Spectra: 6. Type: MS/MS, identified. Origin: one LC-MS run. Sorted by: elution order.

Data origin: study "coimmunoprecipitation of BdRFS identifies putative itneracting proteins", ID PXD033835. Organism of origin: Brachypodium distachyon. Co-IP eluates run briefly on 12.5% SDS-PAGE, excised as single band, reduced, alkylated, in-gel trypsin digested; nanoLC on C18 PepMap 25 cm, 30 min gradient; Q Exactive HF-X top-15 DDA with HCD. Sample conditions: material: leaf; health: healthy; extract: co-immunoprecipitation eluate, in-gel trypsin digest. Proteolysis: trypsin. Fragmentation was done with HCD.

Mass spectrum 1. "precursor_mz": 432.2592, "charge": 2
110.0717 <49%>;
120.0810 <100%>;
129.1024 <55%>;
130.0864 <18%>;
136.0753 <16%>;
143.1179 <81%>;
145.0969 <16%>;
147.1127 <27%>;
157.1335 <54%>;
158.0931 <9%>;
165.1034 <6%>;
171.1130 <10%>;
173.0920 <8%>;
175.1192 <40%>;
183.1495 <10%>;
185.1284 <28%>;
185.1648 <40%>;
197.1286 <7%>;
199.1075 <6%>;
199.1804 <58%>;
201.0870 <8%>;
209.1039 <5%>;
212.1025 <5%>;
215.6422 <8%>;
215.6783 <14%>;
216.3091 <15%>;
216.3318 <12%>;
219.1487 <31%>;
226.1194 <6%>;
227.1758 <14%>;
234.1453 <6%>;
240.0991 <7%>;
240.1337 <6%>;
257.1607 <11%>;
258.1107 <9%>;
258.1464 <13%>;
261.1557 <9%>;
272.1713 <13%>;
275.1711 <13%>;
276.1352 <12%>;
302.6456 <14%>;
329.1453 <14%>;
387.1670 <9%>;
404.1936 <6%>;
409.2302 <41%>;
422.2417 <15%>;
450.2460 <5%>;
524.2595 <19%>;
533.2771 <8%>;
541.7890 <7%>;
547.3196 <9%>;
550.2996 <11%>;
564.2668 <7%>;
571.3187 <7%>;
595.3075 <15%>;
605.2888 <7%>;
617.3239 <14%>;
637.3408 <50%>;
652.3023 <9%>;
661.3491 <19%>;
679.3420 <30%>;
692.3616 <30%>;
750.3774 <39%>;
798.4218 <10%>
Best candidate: LILDHPR, very likely
Chemical formula: C39H66N12O10; Precursor error: +1.6 ppm; Cleavages seen: 5 of 6; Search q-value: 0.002; Neutral mass: 862.504 Da; Order taken from the database: none
Marked peaks:
110.0717 <49%> <imm(H)>;
120.0810 <100%> <unassigned>;
129.1024 <55%> <unassigned>;
130.0864 <18%> <unassigned>;
136.0753 <16%> <unassigned>;
143.1179 <81%> <unassigned>;
145.0969 <16%> <unassigned>;
147.1127 <27%> <unassigned>;
157.1335 <54%> <unassigned>;
158.0931 <9%> <y1-NH3>;
165.1034 <6%> <unassigned>;
171.1130 <10%> <unassigned>;
173.0920 <8%> <unassigned>;
175.1192 <40%> <y1>;
183.1495 <10%> <unassigned>;
185.1284 <28%> <unassigned>;
185.1648 <40%> <unassigned>;
197.1286 <7%> <unassigned>;
199.1075 <6%> <unassigned>;
199.1804 <58%> <a2>;
201.0870 <8%> <unassigned>;
209.1039 <5%> <unassigned>;
212.1025 <5%> <unassigned>;
215.6422 <8%> <unassigned>;
215.6783 <14%> <unassigned>;
216.3091 <15%> <unassigned>;
216.3318 <12%> <unassigned>;
219.1487 <31%> <unassigned>;
226.1194 <6%> <unassigned>;
227.1758 <14%> <b2>;
234.1453 <6%> <unassigned>;
240.0991 <7%> <unassigned>;
240.1337 <6%> <unassigned>;
257.1607 <11%> <unassigned>;
258.1107 <9%> <unassigned>;
258.1464 <13%> <unassigned>;
261.1557 <9%> <unassigned>;
272.1713 <13%> <y2>;
275.1711 <13%> <unassigned>;
276.1352 <12%> <unassigned>;
302.6456 <14%> <unassigned>;
329.1453 <14%> <unassigned>;
387.1670 <9%> <unassigned>;
404.1936 <6%> <unassigned>;
409.2302 <41%> <y3>;
422.2417 <15%> <unassigned>;
450.2460 <5%> <unassigned>;
524.2595 <19%> <y4>;
533.2771 <8%> <unassigned>;
541.7890 <7%> <unassigned>;
547.3196 <9%> <unassigned>;
550.2996 <11%> <unassigned>;
564.2668 <7%> <unassigned>;
571.3187 <7%> <unassigned>;
595.3075 <15%> <unassigned>;
605.2888 <7%> <unassigned>;
617.3239 <14%> <unassigned>;
637.3408 <50%> <y5>;
652.3023 <9%> <unassigned>;
661.3491 <19%> <unassigned>;
679.3420 <30%> <unassigned>;
692.3616 <30%> <unassigned>;
750.3774 <39%> <unassigned>;
798.4218 <10%> <unassigned>

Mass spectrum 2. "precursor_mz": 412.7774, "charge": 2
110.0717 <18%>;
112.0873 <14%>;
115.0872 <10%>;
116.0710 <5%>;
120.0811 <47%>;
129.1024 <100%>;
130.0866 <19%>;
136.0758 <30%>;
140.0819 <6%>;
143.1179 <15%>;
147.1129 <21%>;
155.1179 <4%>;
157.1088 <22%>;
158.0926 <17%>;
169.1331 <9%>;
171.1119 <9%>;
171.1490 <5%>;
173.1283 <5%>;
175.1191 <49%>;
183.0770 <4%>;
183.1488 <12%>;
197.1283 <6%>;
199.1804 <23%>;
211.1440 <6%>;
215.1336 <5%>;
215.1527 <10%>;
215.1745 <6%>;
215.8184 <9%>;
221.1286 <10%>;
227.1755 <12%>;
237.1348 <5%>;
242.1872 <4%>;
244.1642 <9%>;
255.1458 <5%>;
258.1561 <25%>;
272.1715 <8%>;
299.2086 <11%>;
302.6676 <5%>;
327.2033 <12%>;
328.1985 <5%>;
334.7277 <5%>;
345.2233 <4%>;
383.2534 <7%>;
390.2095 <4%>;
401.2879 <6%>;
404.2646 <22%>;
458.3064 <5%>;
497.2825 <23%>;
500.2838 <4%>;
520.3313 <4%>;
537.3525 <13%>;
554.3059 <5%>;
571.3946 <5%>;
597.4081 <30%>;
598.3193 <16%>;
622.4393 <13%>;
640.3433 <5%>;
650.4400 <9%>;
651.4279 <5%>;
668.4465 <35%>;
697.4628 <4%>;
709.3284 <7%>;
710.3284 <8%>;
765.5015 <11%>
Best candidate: RPLLGLR, near certain
Chemical formula: C37H69N13O8; Precursor error: +1.3 ppm; Cleavages seen: 6 of 6; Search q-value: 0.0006; Neutral mass: 823.540 Da; Order taken from the database: none
Marked peaks:
110.0717 <18%> <unassigned>;
112.0873 <14%> <imm(R-NH3)>;
115.0872 <10%> <unassigned>;
116.0710 <5%> <unassigned>;
120.0811 <47%> <unassigned>;
129.1024 <100%> <unassigned>;
130.0866 <19%> <unassigned>;
136.0758 <30%> <unassigned>;
140.0819 <6%> <unassigned>;
143.1179 <15%> <unassigned>;
147.1129 <21%> <unassigned>;
155.1179 <4%> <unassigned>;
157.1088 <22%> <y1-H2O>;
158.0926 <17%> <y1-NH3>;
169.1331 <9%> <unassigned>;
171.1119 <9%> <unassigned>;
171.1490 <5%> <unassigned>;
173.1283 <5%> <unassigned>;
175.1191 <49%> <y1>;
183.0770 <4%> <unassigned>;
183.1488 <12%> <unassigned>;
197.1283 <6%> <unassigned>;
199.1804 <23%> <unassigned>;
211.1440 <6%> <unassigned>;
215.1336 <5%> <unassigned>;
215.1527 <10%> <unassigned>;
215.1745 <6%> <unassigned>;
215.8184 <9%> <unassigned>;
221.1286 <10%> <unassigned>;
227.1755 <12%> <unassigned>;
237.1348 <5%> <b2-NH3>;
242.1872 <4%> <unassigned>;
244.1642 <9%> <unassigned>;
255.1458 <5%> <unassigned>;
258.1561 <25%> <unassigned>;
272.1715 <8%> <unassigned>;
299.2086 <11%> <unassigned>;
302.6676 <5%> <unassigned>;
327.2033 <12%> <unassigned>;
328.1985 <5%> <y3-NH3>;
334.7277 <5%> <y6²⁺>;
345.2233 <4%> <y3>;
383.2534 <7%> <unassigned>;
390.2095 <4%> <unassigned>;
401.2879 <6%> <unassigned>;
404.2646 <22%> <prec-NH3²⁺>;
458.3064 <5%> <y4>;
497.2825 <23%> <unassigned>;
500.2838 <4%> <unassigned>;
520.3313 <4%> <b5-NH3>;
537.3525 <13%> <b5>;
554.3059 <5%> <unassigned>;
571.3946 <5%> <y5>;
597.4081 <30%> <unassigned>;
598.3193 <16%> <unassigned>;
622.4393 <13%> <a6>;
640.3433 <5%> <unassigned>;
650.4400 <9%> <b6>;
651.4279 <5%> <y6-NH3>;
668.4465 <35%> <y6>;
697.4628 <4%> <unassigned>;
709.3284 <7%> <unassigned>;
710.3284 <8%> <unassigned>;
765.5015 <11%> <unassigned>

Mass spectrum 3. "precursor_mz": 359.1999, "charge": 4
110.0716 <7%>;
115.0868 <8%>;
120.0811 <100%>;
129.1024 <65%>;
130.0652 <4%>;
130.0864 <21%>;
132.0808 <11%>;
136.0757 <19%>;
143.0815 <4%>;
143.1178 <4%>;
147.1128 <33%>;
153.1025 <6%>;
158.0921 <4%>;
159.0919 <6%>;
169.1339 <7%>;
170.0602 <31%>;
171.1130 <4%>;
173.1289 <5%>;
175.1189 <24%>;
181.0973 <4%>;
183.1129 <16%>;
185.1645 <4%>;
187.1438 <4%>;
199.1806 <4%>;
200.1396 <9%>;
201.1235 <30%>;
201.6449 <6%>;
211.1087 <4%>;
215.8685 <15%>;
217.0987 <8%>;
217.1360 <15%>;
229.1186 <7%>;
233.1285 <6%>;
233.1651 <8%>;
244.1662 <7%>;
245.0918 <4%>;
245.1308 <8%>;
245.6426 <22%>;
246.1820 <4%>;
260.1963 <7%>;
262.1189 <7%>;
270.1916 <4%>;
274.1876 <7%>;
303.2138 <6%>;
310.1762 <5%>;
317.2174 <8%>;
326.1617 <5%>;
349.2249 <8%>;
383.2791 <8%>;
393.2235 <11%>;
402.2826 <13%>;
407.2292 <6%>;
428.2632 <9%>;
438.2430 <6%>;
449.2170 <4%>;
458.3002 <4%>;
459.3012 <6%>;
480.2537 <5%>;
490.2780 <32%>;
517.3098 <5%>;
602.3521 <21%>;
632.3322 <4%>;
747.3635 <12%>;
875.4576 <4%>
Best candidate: LFNLAKDDDVRK, near certain
Chemical formula: C63H104N18O20; Precursor error: +2.1 ppm; Cleavages seen: 7 of 11; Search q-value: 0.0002; Neutral mass: 1432.770 Da; Order taken from the database: L1-A5
Marked peaks:
110.0716 <7%> <unassigned>;
115.0868 <8%> <unassigned>;
120.0811 <100%> <imm(F)>;
129.1024 <65%> <y1-H2O>;
130.0652 <4%> <unassigned>;
130.0864 <21%> <y1-NH3>;
132.0808 <11%> <unassigned>;
136.0757 <19%> <unassigned>;
143.0815 <4%> <unassigned>;
143.1178 <4%> <unassigned>;
147.1128 <33%> <y1>;
153.1025 <6%> <unassigned>;
158.0921 <4%> <unassigned>;
159.0919 <6%> <unassigned>;
169.1339 <7%> <unassigned>;
170.0602 <31%> <unassigned>;
171.1130 <4%> <unassigned>;
173.1289 <5%> <unassigned>;
175.1189 <24%> <unassigned>;
181.0973 <4%> <unassigned>;
183.1129 <16%> <unassigned>;
185.1645 <4%> <unassigned>;
187.1438 <4%> <unassigned>;
199.1806 <4%> <unassigned>;
200.1396 <9%> <unassigned>;
201.1235 <30%> <unassigned>;
201.6449 <6%> <y3²⁺>;
211.1087 <4%> <unassigned>;
215.8685 <15%> <unassigned>;
217.0987 <8%> <unassigned>;
217.1360 <15%> <unassigned>;
229.1186 <7%> <unassigned>;
233.1285 <6%> <unassigned>;
233.1651 <8%> <a2>;
244.1662 <7%> <unassigned>;
245.0918 <4%> <unassigned>;
245.1308 <8%> <unassigned>;
245.6426 <22%> <unassigned>;
246.1820 <4%> <unassigned>;
260.1963 <7%> <unassigned>;
262.1189 <7%> <unassigned>;
270.1916 <4%> <unassigned>;
274.1876 <7%> <unassigned>;
303.2138 <6%> <y2>;
310.1762 <5%> <unassigned>;
317.2174 <8%> <unassigned>;
326.1617 <5%> <unassigned>;
349.2249 <8%> <unassigned>;
383.2791 <8%> <unassigned>;
393.2235 <11%> <unassigned>;
402.2826 <13%> <y3>;
407.2292 <6%> <unassigned>;
428.2632 <9%> <unassigned>;
438.2430 <6%> <unassigned>;
449.2170 <4%> <unassigned>;
458.3002 <4%> <unassigned>;
459.3012 <6%> <unassigned>;
480.2537 <5%> <unassigned>;
490.2780 <32%> <unassigned>;
517.3098 <5%> <y4>;
602.3521 <21%> <unassigned>;
632.3322 <4%> <y5>;
747.3635 <12%> <y6>;
875.4576 <4%> <y7>

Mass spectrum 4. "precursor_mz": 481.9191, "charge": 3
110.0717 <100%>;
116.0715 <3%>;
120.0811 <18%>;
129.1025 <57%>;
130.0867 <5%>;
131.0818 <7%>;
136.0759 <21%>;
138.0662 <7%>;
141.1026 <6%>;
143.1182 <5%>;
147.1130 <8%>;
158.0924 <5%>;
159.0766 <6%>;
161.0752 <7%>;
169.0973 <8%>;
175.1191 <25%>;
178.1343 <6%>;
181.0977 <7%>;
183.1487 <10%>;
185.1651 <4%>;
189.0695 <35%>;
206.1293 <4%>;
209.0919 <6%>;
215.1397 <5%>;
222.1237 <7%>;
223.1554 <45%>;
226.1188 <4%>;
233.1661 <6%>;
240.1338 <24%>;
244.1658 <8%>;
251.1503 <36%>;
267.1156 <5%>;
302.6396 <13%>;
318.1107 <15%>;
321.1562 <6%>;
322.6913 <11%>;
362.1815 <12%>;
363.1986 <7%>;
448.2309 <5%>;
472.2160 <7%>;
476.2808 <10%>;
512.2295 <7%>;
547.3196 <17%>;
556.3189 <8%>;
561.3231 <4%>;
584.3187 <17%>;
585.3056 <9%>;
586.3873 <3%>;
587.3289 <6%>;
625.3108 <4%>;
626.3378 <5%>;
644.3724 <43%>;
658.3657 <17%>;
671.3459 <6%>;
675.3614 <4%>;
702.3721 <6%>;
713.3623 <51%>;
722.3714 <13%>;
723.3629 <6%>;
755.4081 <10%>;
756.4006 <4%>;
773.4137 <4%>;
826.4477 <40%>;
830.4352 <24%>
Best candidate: RGEEIVAAEEAAAK, very likely
Chemical formula: C60H102N18O23; Precursor error: -0.7 ppm; Cleavages seen: 5 of 13; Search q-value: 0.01; Neutral mass: 1442.735 Da; Order taken from the database: R1-E4, V6-A7, E9-A13
Marked peaks:
110.0717 <100%> <unassigned>;
116.0715 <3%> <unassigned>;
120.0811 <18%> <unassigned>;
129.1025 <57%> <y1-H2O>;
130.0867 <5%> <y1-NH3>;
131.0818 <7%> <unassigned>;
136.0759 <21%> <unassigned>;
138.0662 <7%> <unassigned>;
141.1026 <6%> <unassigned>;
143.1182 <5%> <unassigned>;
147.1130 <8%> <y1>;
158.0924 <5%> <unassigned>;
159.0766 <6%> <unassigned>;
161.0752 <7%> <unassigned>;
169.0973 <8%> <unassigned>;
175.1191 <25%> <unassigned>;
178.1343 <6%> <unassigned>;
181.0977 <7%> <unassigned>;
183.1487 <10%> <unassigned>;
185.1651 <4%> <unassigned>;
189.0695 <35%> <unassigned>;
206.1293 <4%> <unassigned>;
209.0919 <6%> <unassigned>;
215.1397 <5%> <unassigned>;
222.1237 <7%> <unassigned>;
223.1554 <45%> <unassigned>;
226.1188 <4%> <unassigned>;
233.1661 <6%> <unassigned>;
240.1338 <24%> <unassigned>;
244.1658 <8%> <unassigned>;
251.1503 <36%> <unassigned>;
267.1156 <5%> <unassigned>;
302.6396 <13%> <unassigned>;
318.1107 <15%> <unassigned>;
321.1562 <6%> <unassigned>;
322.6913 <11%> <unassigned>;
362.1815 <12%> <unassigned>;
363.1986 <7%> <unassigned>;
448.2309 <5%> <unassigned>;
472.2160 <7%> <b4>;
476.2808 <10%> <unassigned>;
512.2295 <7%> <unassigned>;
547.3196 <17%> <unassigned>;
556.3189 <8%> <unassigned>;
561.3231 <4%> <unassigned>;
584.3187 <17%> <unassigned>;
585.3056 <9%> <b5>;
586.3873 <3%> <unassigned>;
587.3289 <6%> <unassigned>;
625.3108 <4%> <unassigned>;
626.3378 <5%> <unassigned>;
644.3724 <43%> <unassigned>;
658.3657 <17%> <unassigned>;
671.3459 <6%> <y7-H2O>;
675.3614 <4%> <unassigned>;
702.3721 <6%> <unassigned>;
713.3623 <51%> <unassigned>;
722.3714 <13%> <unassigned>;
723.3629 <6%> <unassigned>;
755.4081 <10%> <b7>;
756.4006 <4%> <unassigned>;
773.4137 <4%> <unassigned>;
826.4477 <40%> <b8>;
830.4352 <24%> <unassigned>

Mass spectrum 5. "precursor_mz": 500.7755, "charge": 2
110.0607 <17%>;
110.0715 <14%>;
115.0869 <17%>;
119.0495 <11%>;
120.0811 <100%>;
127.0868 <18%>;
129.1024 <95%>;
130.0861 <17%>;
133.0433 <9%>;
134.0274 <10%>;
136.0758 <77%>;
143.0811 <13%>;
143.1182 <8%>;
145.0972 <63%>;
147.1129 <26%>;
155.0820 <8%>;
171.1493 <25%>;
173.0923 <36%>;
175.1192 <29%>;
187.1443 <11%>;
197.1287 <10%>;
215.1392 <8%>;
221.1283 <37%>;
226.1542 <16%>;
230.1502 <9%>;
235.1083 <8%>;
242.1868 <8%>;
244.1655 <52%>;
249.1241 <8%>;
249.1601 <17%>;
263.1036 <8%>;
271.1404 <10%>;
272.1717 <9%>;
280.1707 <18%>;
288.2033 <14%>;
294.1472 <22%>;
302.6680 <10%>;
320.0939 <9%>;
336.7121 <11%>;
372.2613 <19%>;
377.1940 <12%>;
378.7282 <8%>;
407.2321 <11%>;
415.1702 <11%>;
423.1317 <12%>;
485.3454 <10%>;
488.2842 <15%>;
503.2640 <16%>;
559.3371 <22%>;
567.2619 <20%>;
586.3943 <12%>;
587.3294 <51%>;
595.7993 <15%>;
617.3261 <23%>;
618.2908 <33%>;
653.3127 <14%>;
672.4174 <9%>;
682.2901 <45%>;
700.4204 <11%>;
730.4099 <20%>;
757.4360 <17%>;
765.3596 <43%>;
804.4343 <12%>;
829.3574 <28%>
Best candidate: AAQLEAELR, very likely
Chemical formula: C42H73N13O15; Precursor error: +1.5 ppm; Cleavages seen: 6 of 8; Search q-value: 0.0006; Neutral mass: 999.536 Da; Order taken from the database: A6-E7
Marked peaks:
110.0607 <17%> <unassigned>;
110.0715 <14%> <unassigned>;
115.0869 <17%> <a2>;
119.0495 <11%> <unassigned>;
120.0811 <100%> <unassigned>;
127.0868 <18%> <unassigned>;
129.1024 <95%> <unassigned>;
130.0861 <17%> <unassigned>;
133.0433 <9%> <unassigned>;
134.0274 <10%> <unassigned>;
136.0758 <77%> <unassigned>;
143.0811 <13%> <b2>;
143.1182 <8%> <unassigned>;
145.0972 <63%> <unassigned>;
147.1129 <26%> <unassigned>;
155.0820 <8%> <unassigned>;
171.1493 <25%> <unassigned>;
173.0923 <36%> <unassigned>;
175.1192 <29%> <y1>;
187.1443 <11%> <unassigned>;
197.1287 <10%> <unassigned>;
215.1392 <8%> <unassigned>;
221.1283 <37%> <unassigned>;
226.1542 <16%> <unassigned>;
230.1502 <9%> <unassigned>;
235.1083 <8%> <unassigned>;
242.1868 <8%> <unassigned>;
244.1655 <52%> <unassigned>;
249.1241 <8%> <unassigned>;
249.1601 <17%> <unassigned>;
263.1036 <8%> <unassigned>;
271.1404 <10%> <b3>;
272.1717 <9%> <unassigned>;
280.1707 <18%> <unassigned>;
288.2033 <14%> <y2>;
294.1472 <22%> <unassigned>;
302.6680 <10%> <unassigned>;
320.0939 <9%> <unassigned>;
336.7121 <11%> <unassigned>;
372.2613 <19%> <unassigned>;
377.1940 <12%> <unassigned>;
378.7282 <8%> <unassigned>;
407.2321 <11%> <unassigned>;
415.1702 <11%> <unassigned>;
423.1317 <12%> <unassigned>;
485.3454 <10%> <unassigned>;
488.2842 <15%> <y4>;
503.2640 <16%> <unassigned>;
559.3371 <22%> <unassigned>;
567.2619 <20%> <unassigned>;
586.3943 <12%> <unassigned>;
587.3294 <51%> <unassigned>;
595.7993 <15%> <unassigned>;
617.3261 <23%> <y5>;
618.2908 <33%> <unassigned>;
653.3127 <14%> <unassigned>;
672.4174 <9%> <unassigned>;
682.2901 <45%> <unassigned>;
700.4204 <11%> <unassigned>;
730.4099 <20%> <y6>;
757.4360 <17%> <unassigned>;
765.3596 <43%> <unassigned>;
804.4343 <12%> <unassigned>;
829.3574 <28%> <unassigned>

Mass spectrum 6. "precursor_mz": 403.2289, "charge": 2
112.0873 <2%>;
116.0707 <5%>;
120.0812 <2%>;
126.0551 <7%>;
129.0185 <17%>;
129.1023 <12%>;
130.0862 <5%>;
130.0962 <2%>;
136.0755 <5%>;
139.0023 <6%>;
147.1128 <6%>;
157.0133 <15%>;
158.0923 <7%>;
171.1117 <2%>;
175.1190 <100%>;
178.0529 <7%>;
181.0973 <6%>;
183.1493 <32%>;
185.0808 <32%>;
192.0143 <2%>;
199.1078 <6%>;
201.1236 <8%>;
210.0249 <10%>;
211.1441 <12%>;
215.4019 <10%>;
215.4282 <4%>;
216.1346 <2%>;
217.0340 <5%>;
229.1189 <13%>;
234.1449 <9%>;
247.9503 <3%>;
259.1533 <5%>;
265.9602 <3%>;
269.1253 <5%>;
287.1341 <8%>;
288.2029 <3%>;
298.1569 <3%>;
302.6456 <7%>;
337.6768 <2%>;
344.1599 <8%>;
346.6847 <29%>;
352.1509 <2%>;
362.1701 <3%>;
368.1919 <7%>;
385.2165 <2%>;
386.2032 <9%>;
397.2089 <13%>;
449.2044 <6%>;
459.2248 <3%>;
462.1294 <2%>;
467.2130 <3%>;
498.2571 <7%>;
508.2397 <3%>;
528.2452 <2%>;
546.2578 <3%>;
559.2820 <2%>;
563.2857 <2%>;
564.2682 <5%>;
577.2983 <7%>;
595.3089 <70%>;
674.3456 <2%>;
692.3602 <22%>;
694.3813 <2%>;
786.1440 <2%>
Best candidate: IPPTYSK, near certain
Chemical formula: C38H60N8O11; Precursor error: +6.3 ppm; Cleavages seen: 6 of 6; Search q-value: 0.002; Neutral mass: 804.443 Da; Order taken from the database: none
Marked peaks:
112.0873 <2%> <unassigned>;
116.0707 <5%> <unassigned>;
120.0812 <2%> <unassigned>;
126.0551 <7%> <unassigned>;
129.0185 <17%> <unassigned>;
129.1023 <12%> <y1-H2O>;
130.0862 <5%> <y1-NH3>;
130.0962 <2%> <unassigned>;
136.0755 <5%> <imm(Y)>;
139.0023 <6%> <unassigned>;
147.1128 <6%> <y1>;
157.0133 <15%> <unassigned>;
158.0923 <7%> <unassigned>;
171.1117 <2%> <unassigned>;
175.1190 <100%> <unassigned>;
178.0529 <7%> <unassigned>;
181.0973 <6%> <unassigned>;
183.1493 <32%> <a2>;
185.0808 <32%> <unassigned>;
192.0143 <2%> <unassigned>;
199.1078 <6%> <unassigned>;
201.1236 <8%> <unassigned>;
210.0249 <10%> <unassigned>;
211.1441 <12%> <b2>;
215.4019 <10%> <unassigned>;
215.4282 <4%> <unassigned>;
216.1346 <2%> <y2-H2O>;
217.0340 <5%> <unassigned>;
229.1189 <13%> <unassigned>;
234.1449 <9%> <y2>;
247.9503 <3%> <unassigned>;
259.1533 <5%> <unassigned>;
265.9602 <3%> <unassigned>;
269.1253 <5%> <unassigned>;
287.1341 <8%> <unassigned>;
288.2029 <3%> <unassigned>;
298.1569 <3%> <y5²⁺>;
302.6456 <7%> <unassigned>;
337.6768 <2%> <y6-H2O²⁺>;
344.1599 <8%> <int PTY-H2O>;
346.6847 <29%> <y6²⁺>;
352.1509 <2%> <int TYS>;
362.1701 <3%> <int PTY>;
368.1919 <7%> <unassigned>;
385.2165 <2%> <unassigned>;
386.2032 <9%> <unassigned>;
397.2089 <13%> <y3>;
449.2044 <6%> <int PTYS>;
459.2248 <3%> <int PPTY>;
462.1294 <2%> <unassigned>;
467.2130 <3%> <unassigned>;
498.2571 <7%> <y4>;
508.2397 <3%> <unassigned>;
528.2452 <2%> <unassigned>;
546.2578 <3%> <int PPTYS>;
559.2820 <2%> <unassigned>;
563.2857 <2%> <unassigned>;
564.2682 <5%> <unassigned>;
577.2983 <7%> <y5-H2O>;
595.3089 <70%> <y5>;
674.3456 <2%> <y6-H2O>;
692.3602 <22%> <y6>;
694.3813 <2%> <unassigned>;
786.1440 <2%> <unassigned>